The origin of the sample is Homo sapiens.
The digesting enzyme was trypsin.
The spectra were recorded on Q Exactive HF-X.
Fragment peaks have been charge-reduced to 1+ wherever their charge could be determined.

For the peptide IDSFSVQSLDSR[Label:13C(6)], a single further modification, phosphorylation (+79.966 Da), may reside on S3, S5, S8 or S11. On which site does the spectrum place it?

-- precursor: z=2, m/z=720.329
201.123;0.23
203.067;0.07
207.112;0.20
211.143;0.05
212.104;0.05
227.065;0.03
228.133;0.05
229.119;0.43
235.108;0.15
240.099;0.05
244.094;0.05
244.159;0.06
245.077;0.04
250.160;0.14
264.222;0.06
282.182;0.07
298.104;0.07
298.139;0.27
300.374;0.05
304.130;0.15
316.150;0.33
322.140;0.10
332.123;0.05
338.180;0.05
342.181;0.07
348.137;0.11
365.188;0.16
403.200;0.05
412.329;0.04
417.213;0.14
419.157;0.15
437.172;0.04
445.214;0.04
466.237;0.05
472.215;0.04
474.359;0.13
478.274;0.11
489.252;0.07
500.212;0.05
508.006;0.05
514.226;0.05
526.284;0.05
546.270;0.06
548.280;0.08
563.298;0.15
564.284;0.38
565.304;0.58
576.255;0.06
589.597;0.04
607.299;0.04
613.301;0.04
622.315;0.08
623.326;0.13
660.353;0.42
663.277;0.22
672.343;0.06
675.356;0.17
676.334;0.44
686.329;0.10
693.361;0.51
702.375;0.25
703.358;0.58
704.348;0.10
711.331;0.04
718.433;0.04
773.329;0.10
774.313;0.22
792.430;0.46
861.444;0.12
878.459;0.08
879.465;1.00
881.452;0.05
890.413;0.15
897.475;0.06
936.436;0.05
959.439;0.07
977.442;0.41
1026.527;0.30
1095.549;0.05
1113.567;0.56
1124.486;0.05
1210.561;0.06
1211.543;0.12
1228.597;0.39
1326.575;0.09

For y2 at 348.137 and y4 at 576.255, S11 gives a match and placement on S8 gives none. Putting the modification on S11 matches y2 at 348.137, y5 at 663.277 and y7 at 890.413; putting it on S5 does not. Modification at S11 explains b3 at 316.150, y5 at 663.277 and y8 at 977.442; modification at S3 does not. The modification sits at S11, so the peptide is IDSFSVQSLDS[Phospho]R[Label:13C(6)].

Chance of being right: 99%
Fragment assignments: 201.123 is a2, 203.067 is int DS, 207.112 is int SF-CO, 228.133 is int VQ, 229.119 is b2, 235.108 is int SF, 250.160 is y2-H3PO4, 298.139 is b3-H2O, 304.130 is int SFS-H2O, 316.150 is b3, 322.140 is int SFS, 348.137 is y2, 365.188 is y3-H3PO4, 445.214 is b4-H2O, 478.274 is y4-H3PO4, 565.304 is y5-H3PO4, 576.255 is y4, 663.277 is y5, 693.361 is y6-H3PO4, 711.331 is p-H2O(2+), 773.329 is y6-H2O, 774.313 is y6-NH3, 792.430 is y7-H3PO4, 879.465 is y8-H3PO4, 890.413 is y7, 959.439 is y8-H2O, 977.442 is y8, 1026.527 is y9-H3PO4, 1113.567 is y10-H3PO4, 1124.486 is y9, 1211.543 is y10, 1228.597 is y11-H3PO4, 1326.575 is y11